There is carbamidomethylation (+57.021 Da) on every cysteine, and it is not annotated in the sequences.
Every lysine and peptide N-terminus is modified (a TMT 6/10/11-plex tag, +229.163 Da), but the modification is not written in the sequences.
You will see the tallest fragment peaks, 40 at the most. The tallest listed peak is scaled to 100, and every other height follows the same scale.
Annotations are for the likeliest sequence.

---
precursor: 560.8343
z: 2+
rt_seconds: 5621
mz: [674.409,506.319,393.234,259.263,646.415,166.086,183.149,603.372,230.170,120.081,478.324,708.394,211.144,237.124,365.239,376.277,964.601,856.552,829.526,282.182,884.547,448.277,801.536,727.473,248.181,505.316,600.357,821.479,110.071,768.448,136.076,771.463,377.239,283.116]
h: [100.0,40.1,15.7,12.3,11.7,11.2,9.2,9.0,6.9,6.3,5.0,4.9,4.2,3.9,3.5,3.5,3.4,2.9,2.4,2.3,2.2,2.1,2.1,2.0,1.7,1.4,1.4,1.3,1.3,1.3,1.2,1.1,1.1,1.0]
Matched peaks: 166.086 is y1, 237.124 is y2, 393.234 is b1, 506.319 is b2, 603.372 is b3, 674.409 is b4, 771.463 is b5, 884.547 is b6, 365.239 is a1, 478.324 is a2, 646.415 is a4, 856.552 is a6, 183.149 is int. IP-CO, 211.144 is int. IP, 282.182 is int. IPA, 120.081 is F immonium, 136.076 is Y immonium, 230.170 is intact tag
Assignment: YIPAPIAF [confident]
Modified residues: only the fixed ones | Molecular formula: C54[13C]4H86N9[15N]O12 | Monoisotopic mass: 1119.6531 Da | Precursor mass error: +0.8 ppm | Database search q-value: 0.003 | Precursor neutral mass: 1119.654 Da

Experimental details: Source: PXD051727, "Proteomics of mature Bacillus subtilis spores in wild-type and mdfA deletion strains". organism=Bacillus subtilis PY79. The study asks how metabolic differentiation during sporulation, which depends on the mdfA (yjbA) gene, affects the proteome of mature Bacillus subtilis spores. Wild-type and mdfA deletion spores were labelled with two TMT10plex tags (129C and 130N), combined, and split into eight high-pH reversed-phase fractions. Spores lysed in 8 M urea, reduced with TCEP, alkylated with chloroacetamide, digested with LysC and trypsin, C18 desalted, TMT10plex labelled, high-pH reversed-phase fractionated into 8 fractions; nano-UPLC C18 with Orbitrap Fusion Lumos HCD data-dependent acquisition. Experimental condition: strain: PY79; material: mature spores; extract: high pH reversed-phase peptide fraction; fraction: 5. Proteolysis was carried out with trypsin.